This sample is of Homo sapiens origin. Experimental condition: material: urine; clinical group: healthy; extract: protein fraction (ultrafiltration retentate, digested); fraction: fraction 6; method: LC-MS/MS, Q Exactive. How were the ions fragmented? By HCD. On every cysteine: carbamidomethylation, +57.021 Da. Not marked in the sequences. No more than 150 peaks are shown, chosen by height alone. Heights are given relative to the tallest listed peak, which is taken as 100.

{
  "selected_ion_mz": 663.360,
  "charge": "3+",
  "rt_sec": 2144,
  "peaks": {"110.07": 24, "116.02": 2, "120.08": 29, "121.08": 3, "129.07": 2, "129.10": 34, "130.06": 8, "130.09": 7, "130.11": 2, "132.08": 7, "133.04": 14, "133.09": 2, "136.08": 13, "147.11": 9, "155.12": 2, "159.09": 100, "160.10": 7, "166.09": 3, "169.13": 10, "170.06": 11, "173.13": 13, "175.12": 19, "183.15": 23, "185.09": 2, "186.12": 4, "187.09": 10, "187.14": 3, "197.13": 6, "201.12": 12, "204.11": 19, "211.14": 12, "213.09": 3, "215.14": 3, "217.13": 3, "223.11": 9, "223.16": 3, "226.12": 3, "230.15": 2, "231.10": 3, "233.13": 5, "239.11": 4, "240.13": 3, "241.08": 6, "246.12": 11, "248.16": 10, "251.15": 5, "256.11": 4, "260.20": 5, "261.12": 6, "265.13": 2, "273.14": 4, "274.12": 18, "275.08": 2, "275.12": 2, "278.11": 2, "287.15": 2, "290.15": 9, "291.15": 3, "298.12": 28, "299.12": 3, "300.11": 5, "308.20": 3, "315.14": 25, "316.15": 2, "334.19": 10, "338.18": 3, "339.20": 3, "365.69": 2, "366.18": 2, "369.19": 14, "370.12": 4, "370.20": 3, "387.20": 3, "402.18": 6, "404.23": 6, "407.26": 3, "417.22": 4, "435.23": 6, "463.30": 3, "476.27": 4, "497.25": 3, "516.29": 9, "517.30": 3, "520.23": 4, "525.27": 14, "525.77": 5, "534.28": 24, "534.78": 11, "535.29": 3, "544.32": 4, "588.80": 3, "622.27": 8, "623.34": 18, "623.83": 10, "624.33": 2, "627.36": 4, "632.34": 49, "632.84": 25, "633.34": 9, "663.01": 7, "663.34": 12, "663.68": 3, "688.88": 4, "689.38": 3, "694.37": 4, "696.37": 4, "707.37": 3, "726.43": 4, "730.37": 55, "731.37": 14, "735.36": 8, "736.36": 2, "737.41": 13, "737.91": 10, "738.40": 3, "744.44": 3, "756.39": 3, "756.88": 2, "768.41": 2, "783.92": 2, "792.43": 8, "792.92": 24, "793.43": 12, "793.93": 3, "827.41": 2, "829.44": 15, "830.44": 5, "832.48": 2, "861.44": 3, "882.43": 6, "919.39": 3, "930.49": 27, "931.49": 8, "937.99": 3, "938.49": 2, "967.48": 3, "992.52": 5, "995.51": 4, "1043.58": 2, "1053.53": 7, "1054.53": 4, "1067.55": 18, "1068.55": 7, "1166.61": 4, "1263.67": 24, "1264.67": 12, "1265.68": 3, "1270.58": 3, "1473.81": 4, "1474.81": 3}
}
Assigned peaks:
175.12,y1
290.15,y2
520.23,y4
730.37,y6
365.69,y6++
829.44,y7
930.49,y8
1067.55,y9
534.28,y9++
1166.61,y10
1263.67,y11
632.34,y11++
688.88,y12++
1473.81,y13
737.41,y13++
937.99,y16++
201.12,b2
387.20,b3
525.27,y9-H2O++
623.34,y11-H2O++
792.43,y14-H2O++
792.92,y14-NH3++
369.19,b3-H2O
497.25,b4-H2O
173.13,a2
169.13,internal PV-CO
183.15,internal PI-CO
187.14,internal IT-CO
197.13,internal PV
211.14,internal PI
213.09,internal TE-H2O
215.14,internal IT
226.12,internal QP
231.10,internal TE
239.11,internal HT
246.12,internal SW-CO
256.11,internal SW-H2O
274.12,internal SW
287.15,internal WQ-CO
308.20,internal PIP
315.14,internal WQ
334.19,internal PVH
338.18,internal VHT
339.20,internal QPI
402.18,internal SWQ
407.26,internal PIPV
435.23,internal PVHT
544.32,internal PIPVH
110.07,imm. H
159.09,imm. W
160.10,imm. W iso1
275.12,internal SW iso1
291.15,y2 iso1
316.15,internal WQ iso1
370.20,b3-H2O iso1
525.77,y9-H2O++ iso1
534.78,y9++ iso1
623.83,y11-H2O++ iso1
624.33,y11-H2O++ iso2
632.84,y11++ iso1
633.34,y11++ iso2
689.38,y12++ iso1
731.37,y6 iso1
737.91,y13++ iso1
738.40,y13++ iso2
793.43,y14-NH3++ iso1
793.93,y14-NH3++ iso2
830.44,y7 iso1
931.49,y8 iso1
938.49,y16++ iso1
1068.55,y9 iso1
1264.67,y11 iso1
1265.68,y11 iso2
1474.81,y13 iso1
Possible peptides:
- ISWQPIPVHTVPITEDR (high)
Modifications: none | Elemental formula: C91H142N24O26 | Explained intensity: 65% | Bond coverage: 14 of 16 | From protein: Lysosomal acid phosphatase (ACP2, P11117) | Protein's organism: Homo sapiens